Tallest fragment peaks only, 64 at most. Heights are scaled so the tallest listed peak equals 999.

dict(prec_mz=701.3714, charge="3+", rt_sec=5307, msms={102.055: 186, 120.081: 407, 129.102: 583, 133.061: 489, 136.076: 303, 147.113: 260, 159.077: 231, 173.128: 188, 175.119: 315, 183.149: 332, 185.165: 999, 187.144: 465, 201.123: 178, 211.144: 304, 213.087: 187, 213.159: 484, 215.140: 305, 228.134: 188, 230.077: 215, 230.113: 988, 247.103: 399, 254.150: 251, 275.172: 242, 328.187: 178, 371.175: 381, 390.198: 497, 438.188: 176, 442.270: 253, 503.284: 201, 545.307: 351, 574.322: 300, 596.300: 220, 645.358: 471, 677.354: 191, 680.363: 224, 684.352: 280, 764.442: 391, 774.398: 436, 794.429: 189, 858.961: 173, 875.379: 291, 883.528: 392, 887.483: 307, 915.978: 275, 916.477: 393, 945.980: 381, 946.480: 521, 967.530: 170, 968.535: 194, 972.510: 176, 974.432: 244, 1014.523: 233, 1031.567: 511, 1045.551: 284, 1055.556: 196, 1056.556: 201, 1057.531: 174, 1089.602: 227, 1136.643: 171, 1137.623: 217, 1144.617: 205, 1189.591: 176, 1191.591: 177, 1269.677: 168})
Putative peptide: ASLDELNSKVSALEAAIN[+0.9840]GAK
Posterior probability: 98%
Alternative assignments: none close
Elemental formula: C89H152N24O34; Monoisotopic mass: 2101.0903 Da; Error: +1.0 ppm; Cleavages seen: 12 of 20; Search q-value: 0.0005
Identified fragments: 102.055 -> imm(E) | 129.102 -> y1-H2O | 147.113 -> y1 | 159.077 -> b2 | 201.123 -> y2-NH3 | 254.150 -> b3-H2O | 275.172 -> y3 | 390.198 -> y4 | 503.284 -> y5 | 574.322 -> y6 | 645.358 -> y7 | 774.398 -> y8 | 887.483 -> y9 | 915.978 -> y18^2 | 916.477 -> y18^2 M+1 | 972.510 -> y19^2 | 1045.551 -> y11 | 1144.617 -> y12

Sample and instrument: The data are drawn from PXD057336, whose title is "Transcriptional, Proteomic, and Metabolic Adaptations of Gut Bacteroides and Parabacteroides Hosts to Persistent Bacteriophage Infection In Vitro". The peptides come from proteins digested with trypsin. How were the spectra acquired? On Orbitrap Exploris 480, using HCD.